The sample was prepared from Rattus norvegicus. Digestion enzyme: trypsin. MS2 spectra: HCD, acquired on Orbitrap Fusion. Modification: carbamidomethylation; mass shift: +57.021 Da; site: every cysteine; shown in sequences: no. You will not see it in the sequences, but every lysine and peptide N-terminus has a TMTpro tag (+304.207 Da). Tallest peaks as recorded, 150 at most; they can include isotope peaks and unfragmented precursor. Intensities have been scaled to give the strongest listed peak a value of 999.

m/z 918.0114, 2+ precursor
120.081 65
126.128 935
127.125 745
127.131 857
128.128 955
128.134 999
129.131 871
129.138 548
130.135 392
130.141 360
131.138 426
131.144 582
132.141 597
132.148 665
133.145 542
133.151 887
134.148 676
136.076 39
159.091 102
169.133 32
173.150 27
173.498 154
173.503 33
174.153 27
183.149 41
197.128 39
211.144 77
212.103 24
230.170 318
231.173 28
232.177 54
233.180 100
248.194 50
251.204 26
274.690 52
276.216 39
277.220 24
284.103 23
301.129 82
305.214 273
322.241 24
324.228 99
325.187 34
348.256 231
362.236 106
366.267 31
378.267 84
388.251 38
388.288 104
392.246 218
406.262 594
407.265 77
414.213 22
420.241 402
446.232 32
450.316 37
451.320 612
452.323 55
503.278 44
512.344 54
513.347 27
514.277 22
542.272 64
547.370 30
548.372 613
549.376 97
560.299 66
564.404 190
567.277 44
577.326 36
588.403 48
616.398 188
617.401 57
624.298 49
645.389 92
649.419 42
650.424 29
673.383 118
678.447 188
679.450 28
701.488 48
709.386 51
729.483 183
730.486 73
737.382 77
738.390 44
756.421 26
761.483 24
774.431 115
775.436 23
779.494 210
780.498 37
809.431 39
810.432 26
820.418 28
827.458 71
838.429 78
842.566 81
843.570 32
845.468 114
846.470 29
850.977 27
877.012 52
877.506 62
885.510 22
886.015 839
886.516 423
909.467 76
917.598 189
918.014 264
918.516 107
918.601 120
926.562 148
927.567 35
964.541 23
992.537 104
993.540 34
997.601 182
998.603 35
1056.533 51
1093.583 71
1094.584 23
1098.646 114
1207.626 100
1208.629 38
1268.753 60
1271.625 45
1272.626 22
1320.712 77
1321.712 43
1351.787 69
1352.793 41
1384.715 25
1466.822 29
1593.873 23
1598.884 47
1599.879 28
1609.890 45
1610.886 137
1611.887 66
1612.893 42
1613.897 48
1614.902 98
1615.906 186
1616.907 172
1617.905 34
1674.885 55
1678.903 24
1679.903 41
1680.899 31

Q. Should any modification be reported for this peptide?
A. Yes, this peptide carries oxidation on M2.

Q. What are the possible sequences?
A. DM(+15.99)GLTAFTNLK
Chance of being right: 99%
Alternatives: -

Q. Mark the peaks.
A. 451.320 y1; 564.404 y2; 678.447 y3; 779.494 y4; 926.562 y5; 997.601 y6; 1098.646 y7; 1268.753 y9; 420.241 b1; 567.277 b2; 624.298 b3; 737.382 b4; 838.429 b5; 909.467 b6; 1056.533 b7; 1271.625 b9; 1384.715 b10; 761.483 y4-18; 1351.787 y10-64; 503.278 b2-64; 560.299 b3-64; 673.383 b4-64; 774.431 b5-64; 820.418 b5-18; 845.468 b6-64; 992.537 b7-64; 1093.583 b8-64; 1207.626 b9-64; 1320.712 b10-64; 392.246 a1; 709.386 a4; 810.432 a5; 886.015 precursor-64^2+; 918.014 precursor^2+; 120.081 imm F; 305.214 whole tag; 126.128 reporter ion; 127.125 reporter ion; 127.131 reporter ion; 128.128 reporter ion; 128.134 reporter ion; 129.131 reporter ion; 129.138 reporter ion; 130.135 reporter ion; 130.141 reporter ion; 131.138 reporter ion; 131.144 reporter ion; 132.141 reporter ion; 132.148 reporter ion; 133.145 reporter ion; 133.151 reporter ion; 134.148 reporter ion; 452.323 y1 isotope; 679.450 y3 isotope; 738.390 b4 isotope; 775.436 b5-64 isotope; 780.498 y4 isotope; 846.470 b6-64 isotope; 886.516 precursor-64^2+ isotope; 918.516 precursor^2+ isotope; 927.567 y5 isotope; 993.540 b7-64 isotope; 998.603 y6 isotope; 1094.584 b8-64 isotope; 1208.629 b9-64 isotope; 1272.626 b9 isotope; 1321.712 b10-64 isotope; 1352.793 y10-64 isotope

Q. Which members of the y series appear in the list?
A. y1, y2, y3, y4, y5, y6, y7 and y9.

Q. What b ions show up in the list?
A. b1, b2, b3, b4, b5, b6, b7, b9 and b10.

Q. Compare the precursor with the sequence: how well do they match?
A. A theoretical m/z of 918.0151 puts the error at -4.0 ppm.

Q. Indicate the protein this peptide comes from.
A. Murinoglobulin-1 (Mug1, Q03626), residues 672 to 682; it is shared, with other genes numbering 1.